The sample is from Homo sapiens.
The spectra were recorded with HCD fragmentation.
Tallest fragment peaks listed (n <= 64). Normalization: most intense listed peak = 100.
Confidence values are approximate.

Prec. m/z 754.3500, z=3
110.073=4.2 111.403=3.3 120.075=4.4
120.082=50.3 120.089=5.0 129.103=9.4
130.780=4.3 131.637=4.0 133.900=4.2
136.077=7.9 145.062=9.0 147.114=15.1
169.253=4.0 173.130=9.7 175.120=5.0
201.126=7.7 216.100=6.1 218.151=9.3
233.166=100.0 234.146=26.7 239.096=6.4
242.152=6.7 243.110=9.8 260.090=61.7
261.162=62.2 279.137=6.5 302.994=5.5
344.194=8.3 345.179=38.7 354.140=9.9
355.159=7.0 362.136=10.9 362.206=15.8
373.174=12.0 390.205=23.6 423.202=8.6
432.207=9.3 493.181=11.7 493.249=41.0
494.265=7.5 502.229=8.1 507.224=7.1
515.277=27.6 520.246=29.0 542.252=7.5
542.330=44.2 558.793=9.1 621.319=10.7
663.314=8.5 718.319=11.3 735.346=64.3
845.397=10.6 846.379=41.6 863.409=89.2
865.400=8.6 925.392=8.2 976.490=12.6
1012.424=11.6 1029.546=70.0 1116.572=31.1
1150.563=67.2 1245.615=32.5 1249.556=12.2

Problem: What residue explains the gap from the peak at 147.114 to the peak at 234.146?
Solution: The gap comes to 87.032. The residue that fits is serine (S), residue mass 87.032.

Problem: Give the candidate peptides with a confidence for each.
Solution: SGDLFSGM(ox)NSVSSIQNQMQSK
Confidence in the match: very strong

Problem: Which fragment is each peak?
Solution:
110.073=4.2[?] 111.403=3.3[?] 120.075=4.4[?]
120.082=50.3[F immonium] 120.089=5.0[?] 129.103=9.4[y(1)-H2O]
130.780=4.3[?] 131.637=4.0[?] 133.900=4.2[?]
136.077=7.9[?] 145.062=9.0[b(2)] 147.114=15.1[y(1)]
169.253=4.0[?] 173.130=9.7[int SI-CO] 175.120=5.0[?]
201.126=7.7[int SI] 216.100=6.1[int QS] 218.151=9.3[?]
233.166=100.0[int LF-CO] 234.146=26.7[y(2)] 239.096=6.4[?]
242.152=6.7[int IQ] 243.110=9.8[int QN] 260.090=61.7[b(3)]
261.162=62.2[int LF] 279.137=6.5[?] 302.994=5.5[?]
344.194=8.3[y(3)-H2O] 345.179=38.7[y(3)-NH3] 354.140=9.9[?]
355.159=7.0[b(4)-H2O] 362.136=10.9[?] 362.206=15.8[y(3)]
373.174=12.0[b(4)] 390.205=23.6[?] 423.202=8.6[y(7)-H2O++]
432.207=9.3[y(7)++] 493.181=11.7[?] 493.249=41.0[y(4)]
494.265=7.5[?] 502.229=8.1[b(5)-H2O] 507.224=7.1[?]
515.277=27.6[?] 520.246=29.0[b(5)] 542.252=7.5[?]
542.330=44.2[?] 558.793=9.1[?] 621.319=10.7[?]
663.314=8.5[?] 718.319=11.3[y(6)-NH3] 735.346=64.3[y(6)]
845.397=10.6[y(7)-H2O] 846.379=41.6[y(7)-NH3] 863.409=89.2[y(7)]
865.400=8.6[?] 925.392=8.2[?] 976.490=12.6[y(8)]
1012.424=11.6[?] 1029.546=70.0[?] 1116.572=31.1[?]
1150.563=67.2[y(10)] 1245.615=32.5[?] 1249.556=12.2[?]